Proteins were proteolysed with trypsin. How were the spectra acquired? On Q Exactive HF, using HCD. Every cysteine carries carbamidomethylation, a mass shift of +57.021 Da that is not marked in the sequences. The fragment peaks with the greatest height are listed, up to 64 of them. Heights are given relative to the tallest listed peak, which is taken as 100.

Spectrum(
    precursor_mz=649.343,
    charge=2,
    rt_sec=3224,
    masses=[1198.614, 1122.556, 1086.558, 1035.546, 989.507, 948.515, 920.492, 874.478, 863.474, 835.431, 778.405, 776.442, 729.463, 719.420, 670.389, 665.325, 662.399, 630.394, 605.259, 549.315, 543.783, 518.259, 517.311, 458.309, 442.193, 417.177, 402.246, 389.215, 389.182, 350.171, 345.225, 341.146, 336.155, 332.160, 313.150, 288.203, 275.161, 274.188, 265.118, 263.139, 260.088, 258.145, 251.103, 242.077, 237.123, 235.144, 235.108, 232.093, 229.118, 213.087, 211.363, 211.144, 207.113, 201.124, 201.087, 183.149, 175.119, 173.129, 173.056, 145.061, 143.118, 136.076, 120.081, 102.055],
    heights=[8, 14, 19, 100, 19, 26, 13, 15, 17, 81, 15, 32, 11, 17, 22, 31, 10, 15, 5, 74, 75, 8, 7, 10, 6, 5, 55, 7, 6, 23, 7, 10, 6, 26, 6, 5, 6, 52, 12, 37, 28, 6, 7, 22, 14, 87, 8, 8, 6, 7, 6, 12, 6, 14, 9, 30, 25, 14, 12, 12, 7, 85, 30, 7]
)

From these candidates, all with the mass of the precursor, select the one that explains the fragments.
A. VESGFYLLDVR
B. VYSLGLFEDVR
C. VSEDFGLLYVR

B: VYSLGLFEDVR. b and y ions matched in the spectrum: 5 for A, 12 for B and 3 for C.

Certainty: near certain
Ions assigned: y1 at 175.119, y2 at 274.188, y3 at 389.215, y4 at 518.259, y5 at 665.325, y6 at 778.405, y7 at 835.431, y8 at 948.515, y9 at 1035.546, y10 at 1198.614, b2 at 263.139, b3 at 350.171, b3-H2O at 332.160, a2 at 235.144, int. SL-CO at 173.129, int. SL at 201.124, int. YS at 251.103, int. SLG at 258.145, imm(E) at 102.055, imm(F) at 120.081, imm(Y) at 136.076